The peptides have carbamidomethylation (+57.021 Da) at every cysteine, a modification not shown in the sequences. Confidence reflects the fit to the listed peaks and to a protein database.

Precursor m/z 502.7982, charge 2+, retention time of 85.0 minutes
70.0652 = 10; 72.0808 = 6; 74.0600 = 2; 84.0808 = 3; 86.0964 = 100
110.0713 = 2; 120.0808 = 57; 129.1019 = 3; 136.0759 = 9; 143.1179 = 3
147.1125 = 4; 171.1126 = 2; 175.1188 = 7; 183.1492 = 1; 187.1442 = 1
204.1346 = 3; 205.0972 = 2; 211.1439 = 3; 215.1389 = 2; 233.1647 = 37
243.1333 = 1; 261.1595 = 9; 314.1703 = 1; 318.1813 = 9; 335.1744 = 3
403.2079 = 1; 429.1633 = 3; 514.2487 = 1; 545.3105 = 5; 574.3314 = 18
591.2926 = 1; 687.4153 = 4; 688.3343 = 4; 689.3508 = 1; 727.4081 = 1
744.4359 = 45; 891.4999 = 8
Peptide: LFGLANTIR
Reliability: 99%
Theoretical neutral mass: 1003.5815 Da
Precursor mass error: +0.4 ppm
Matched intensity: 83%
Organism: Helicobacter pylori
Neutral mass: 1003.582 Da
Stretches of unproven order: A5-I8
Fragment ions: 74.0600 T immonium; 86.0964 L/I immonium; 120.0808 F immonium; 143.1179 int(GL-CO); 171.1126 int(GL); 175.1188 y1; 187.1442 int(TI-CO); 205.0972 int(FG); 215.1389 int(TI); 233.1647 a2; 261.1595 b2; 318.1813 b3; 574.3314 y5; 687.4153 y6; 727.4081 y7-NH3; 744.4359 y7; 891.4999 y8

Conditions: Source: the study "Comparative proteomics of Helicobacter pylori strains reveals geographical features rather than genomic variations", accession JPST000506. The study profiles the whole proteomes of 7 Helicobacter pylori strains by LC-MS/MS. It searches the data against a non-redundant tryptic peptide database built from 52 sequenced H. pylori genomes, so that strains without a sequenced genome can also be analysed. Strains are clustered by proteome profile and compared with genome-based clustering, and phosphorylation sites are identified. Proteins were subjected to digestion with trypsin.